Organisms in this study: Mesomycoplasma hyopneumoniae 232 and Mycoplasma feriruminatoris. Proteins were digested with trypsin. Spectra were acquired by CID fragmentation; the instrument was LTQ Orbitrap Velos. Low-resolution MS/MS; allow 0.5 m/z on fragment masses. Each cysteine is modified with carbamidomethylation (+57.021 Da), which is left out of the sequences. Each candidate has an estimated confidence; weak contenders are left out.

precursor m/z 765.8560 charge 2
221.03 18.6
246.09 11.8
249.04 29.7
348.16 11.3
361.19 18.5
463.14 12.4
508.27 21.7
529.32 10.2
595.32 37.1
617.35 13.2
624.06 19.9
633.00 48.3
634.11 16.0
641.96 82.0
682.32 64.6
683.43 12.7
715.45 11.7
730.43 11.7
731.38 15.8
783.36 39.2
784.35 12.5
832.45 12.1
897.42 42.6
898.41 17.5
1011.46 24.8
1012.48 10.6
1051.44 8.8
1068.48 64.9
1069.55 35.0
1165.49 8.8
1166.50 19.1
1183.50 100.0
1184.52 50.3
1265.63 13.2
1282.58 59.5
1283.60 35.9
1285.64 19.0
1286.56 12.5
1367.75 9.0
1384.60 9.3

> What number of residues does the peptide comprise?
14 residues.

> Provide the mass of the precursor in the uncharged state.
1529.697 Da, the result of (m/z minus 1.00728) times 2.

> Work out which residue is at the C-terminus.
Lysine, symbol K.

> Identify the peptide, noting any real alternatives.
TFVDGNNTSSFDVK, very high, 99%

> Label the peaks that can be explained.
221.03 a2
246.09 y2
249.04 b2
348.16 b3
361.19 y3
463.14 b4
508.27 y4
595.32 y5
617.35 b6-NH3
633.00 y12-H2O 2+
641.96 y12 2+
682.32 y6
683.43 y6 iso1
715.45 y13 2+
731.38 b7-NH3
783.36 y7
784.35 y7 iso1
897.42 y8
898.41 y8 iso1
1011.46 y9
1012.48 y9 iso1
1051.44 y10-NH3
1068.48 y10
1069.55 y10 iso1
1165.49 y11-H2O
1166.50 y11-NH3
1183.50 y11
1184.52 y11 iso1
1265.63 y12-NH3
1282.58 y12
1283.60 y12 iso1
1285.64 b12
1286.56 b12 iso1
1384.60 b13

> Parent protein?
DUF1410 domain-containing protein (mhp446, Q600K9, Mesomycoplasma hyopneumoniae), residues 372 to 385.

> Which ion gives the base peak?
The peak at m/z 1183.50 is assigned to y11, which represents the last 11 residues (DGNNTSSFDVK), charge 1+.

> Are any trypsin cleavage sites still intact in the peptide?
None were missed.

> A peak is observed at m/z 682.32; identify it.
The ion y6 accounts for m/z 682.32: the last 6 residues (SSFDVK), charge 1+.